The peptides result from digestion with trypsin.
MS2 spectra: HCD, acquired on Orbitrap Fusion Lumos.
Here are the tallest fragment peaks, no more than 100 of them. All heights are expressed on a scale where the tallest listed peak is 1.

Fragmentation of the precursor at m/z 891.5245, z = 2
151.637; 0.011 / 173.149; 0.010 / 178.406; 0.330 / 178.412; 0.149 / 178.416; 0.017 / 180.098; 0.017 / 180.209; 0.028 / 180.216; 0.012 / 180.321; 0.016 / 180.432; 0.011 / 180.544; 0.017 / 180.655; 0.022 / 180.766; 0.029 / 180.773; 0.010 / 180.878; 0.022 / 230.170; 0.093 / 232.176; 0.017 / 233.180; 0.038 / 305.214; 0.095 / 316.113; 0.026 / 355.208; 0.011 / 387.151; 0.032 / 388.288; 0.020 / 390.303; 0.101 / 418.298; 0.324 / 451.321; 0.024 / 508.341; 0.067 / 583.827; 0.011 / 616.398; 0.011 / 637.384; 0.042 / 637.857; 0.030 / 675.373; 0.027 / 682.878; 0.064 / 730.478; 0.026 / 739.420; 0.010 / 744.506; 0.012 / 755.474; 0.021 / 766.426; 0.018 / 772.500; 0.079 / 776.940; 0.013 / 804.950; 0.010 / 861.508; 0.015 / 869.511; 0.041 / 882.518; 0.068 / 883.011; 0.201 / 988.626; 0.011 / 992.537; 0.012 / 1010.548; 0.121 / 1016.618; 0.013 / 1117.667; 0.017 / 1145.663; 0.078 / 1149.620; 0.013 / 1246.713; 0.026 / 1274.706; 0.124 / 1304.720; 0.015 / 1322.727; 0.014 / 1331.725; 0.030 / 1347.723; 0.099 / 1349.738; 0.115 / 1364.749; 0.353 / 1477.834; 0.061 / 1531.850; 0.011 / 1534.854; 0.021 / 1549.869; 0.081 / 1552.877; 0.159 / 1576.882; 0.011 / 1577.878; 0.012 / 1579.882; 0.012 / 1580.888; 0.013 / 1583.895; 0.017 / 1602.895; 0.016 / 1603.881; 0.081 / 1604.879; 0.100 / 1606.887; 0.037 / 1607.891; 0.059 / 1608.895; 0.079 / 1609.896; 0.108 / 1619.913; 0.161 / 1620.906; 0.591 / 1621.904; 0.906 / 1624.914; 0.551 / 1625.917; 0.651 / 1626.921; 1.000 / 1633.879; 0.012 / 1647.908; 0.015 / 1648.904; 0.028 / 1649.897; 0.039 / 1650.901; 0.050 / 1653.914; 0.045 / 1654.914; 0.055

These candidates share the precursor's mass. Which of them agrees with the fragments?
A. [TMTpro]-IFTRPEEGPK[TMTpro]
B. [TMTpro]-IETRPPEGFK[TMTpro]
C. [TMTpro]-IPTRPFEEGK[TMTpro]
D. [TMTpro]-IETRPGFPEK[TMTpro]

C, i.e. [TMTpro]-IPTRPFEEGK[TMTpro]. The b and y ions that match come to 5 for A, 5 for B, 16 for C and 5 for D.

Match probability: 99%
Annotation:
- 305.214: tag ion
- 316.113: internal EEG
- 355.208: internal PTR
- 390.303: a1
- 418.298: b1
- 451.321: y1
- 508.341: y2
- 583.827: y7 2+
- 616.398: b3
- 637.384: y3
- 637.857: b8 2+
- 682.878: y9 2+
- 744.506: a4
- 755.474: b4-NH3
- 766.426: y4
- 772.500: b4
- 882.518: parent-H2O 2+
- 883.011: parent-NH3 2+
- 988.626: a6
- 992.537: y6-H2O
- 1010.548: y6
- 1016.618: b6
- 1117.667: a7
- 1145.663: b7
- 1149.620: y7-NH3
- 1246.713: a8
- 1274.706: b8
- 1331.725: b9
- 1347.723: y9-NH3
- 1364.749: y9